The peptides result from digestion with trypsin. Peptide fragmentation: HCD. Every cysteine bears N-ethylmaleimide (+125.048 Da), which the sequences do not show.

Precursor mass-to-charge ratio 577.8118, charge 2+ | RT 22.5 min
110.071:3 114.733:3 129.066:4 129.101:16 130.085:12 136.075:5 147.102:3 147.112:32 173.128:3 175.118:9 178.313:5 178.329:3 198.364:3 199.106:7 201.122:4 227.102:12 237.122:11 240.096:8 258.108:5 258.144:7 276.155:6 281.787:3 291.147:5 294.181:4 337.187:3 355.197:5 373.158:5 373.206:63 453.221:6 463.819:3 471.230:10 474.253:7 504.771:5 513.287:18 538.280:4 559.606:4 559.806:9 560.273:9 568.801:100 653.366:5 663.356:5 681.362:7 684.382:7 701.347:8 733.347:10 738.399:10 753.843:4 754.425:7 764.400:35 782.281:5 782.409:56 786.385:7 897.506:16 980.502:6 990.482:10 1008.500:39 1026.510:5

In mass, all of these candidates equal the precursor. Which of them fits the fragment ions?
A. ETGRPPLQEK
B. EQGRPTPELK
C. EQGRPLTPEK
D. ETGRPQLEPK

C fits best.

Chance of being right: 99%
Explained peaks: {"y1-H2O": 129.10, "y1-NH3": 130.09, "y1": 147.11, "internal-TP": 199.11, "internal-PE": 227.10, "b2-H2O": 240.10, "b2": 258.11, "y2-H2O": 258.14, "y2": 276.16, "y3-H2O": 355.20, "y3": 373.21, "b4-H2O": 453.22, "b4": 471.23, "y4": 474.25, "y9-NH3²⁺": 504.77, "y9²⁺": 513.29, "internal-PLTPE": 538.28, "precursor-H2O²⁺": 568.80, "a6": 653.37, "b6-H2O": 663.36, "b6": 681.36, "y6": 684.38, "b7-H2O": 764.40, "b7": 782.41, "y8": 897.51, "b9-H2O": 990.48, "b9": 1008.50}